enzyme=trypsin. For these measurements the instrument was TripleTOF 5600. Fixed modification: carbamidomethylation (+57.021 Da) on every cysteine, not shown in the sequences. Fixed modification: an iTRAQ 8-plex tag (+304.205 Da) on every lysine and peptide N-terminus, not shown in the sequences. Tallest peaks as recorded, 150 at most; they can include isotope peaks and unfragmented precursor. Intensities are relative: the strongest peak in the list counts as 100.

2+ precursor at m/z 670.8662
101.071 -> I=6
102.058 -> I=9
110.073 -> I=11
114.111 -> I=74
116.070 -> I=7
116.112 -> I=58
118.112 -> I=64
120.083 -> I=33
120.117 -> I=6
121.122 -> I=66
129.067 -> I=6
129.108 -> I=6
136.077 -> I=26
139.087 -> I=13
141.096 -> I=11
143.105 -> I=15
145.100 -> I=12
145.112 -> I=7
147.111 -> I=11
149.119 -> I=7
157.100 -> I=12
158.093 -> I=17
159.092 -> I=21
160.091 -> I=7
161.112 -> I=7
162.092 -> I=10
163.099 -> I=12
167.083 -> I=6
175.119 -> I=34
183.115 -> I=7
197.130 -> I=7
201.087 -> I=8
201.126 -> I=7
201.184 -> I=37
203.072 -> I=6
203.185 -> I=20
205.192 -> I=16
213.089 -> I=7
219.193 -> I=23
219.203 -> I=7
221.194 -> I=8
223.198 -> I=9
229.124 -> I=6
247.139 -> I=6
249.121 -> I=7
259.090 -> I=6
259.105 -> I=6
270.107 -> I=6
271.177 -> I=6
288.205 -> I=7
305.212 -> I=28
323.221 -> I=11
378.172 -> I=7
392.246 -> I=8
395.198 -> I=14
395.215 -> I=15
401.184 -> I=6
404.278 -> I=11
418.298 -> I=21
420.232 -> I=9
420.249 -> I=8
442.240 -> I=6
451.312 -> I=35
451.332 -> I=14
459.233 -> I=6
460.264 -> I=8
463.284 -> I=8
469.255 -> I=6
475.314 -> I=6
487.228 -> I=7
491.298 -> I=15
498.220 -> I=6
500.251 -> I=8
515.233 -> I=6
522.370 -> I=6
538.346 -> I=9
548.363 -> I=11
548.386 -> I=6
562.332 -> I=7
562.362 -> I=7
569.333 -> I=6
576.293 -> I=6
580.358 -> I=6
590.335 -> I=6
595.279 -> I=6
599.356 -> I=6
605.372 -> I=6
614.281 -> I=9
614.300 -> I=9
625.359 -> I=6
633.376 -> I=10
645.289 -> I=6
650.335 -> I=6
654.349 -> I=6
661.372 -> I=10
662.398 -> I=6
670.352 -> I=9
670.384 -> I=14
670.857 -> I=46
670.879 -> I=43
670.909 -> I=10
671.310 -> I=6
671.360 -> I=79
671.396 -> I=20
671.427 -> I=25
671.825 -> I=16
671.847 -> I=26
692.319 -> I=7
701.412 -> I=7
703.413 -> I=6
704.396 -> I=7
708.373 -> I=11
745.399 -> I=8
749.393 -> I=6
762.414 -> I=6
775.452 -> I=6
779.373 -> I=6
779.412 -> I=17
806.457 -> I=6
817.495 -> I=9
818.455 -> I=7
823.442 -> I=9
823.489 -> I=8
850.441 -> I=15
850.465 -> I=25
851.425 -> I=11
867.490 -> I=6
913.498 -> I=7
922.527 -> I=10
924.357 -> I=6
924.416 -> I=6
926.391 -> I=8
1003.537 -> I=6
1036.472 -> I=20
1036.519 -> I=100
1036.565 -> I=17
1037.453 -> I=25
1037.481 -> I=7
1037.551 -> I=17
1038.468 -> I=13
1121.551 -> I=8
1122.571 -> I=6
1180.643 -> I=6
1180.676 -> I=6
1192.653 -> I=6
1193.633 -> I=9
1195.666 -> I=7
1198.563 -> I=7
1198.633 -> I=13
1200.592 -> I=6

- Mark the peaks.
  y1 +R at 175.119, y3 +GY at 395.198, y6 +ALE at 708.373, y7 +A at 779.412, y8 +A at 850.441, b1 +W at 491.298, b2 +A at 562.332, b3 +A at 633.376, b4 +A at 704.396, b5 +L at 817.495, b7 +EG at 1003.537, y1-NH3 at 158.093, y3-NH3 at 378.172, a3 at 605.372, immonium Y at 136.077, immonium W at 159.092, intact tag at 305.212, tag reporter at 114.111, tag reporter at 116.112, tag reporter at 118.112, tag reporter at 120.117, tag reporter at 121.122

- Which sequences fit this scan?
  WAAALEGYR
Probability correct: 0.99
Also possible: none close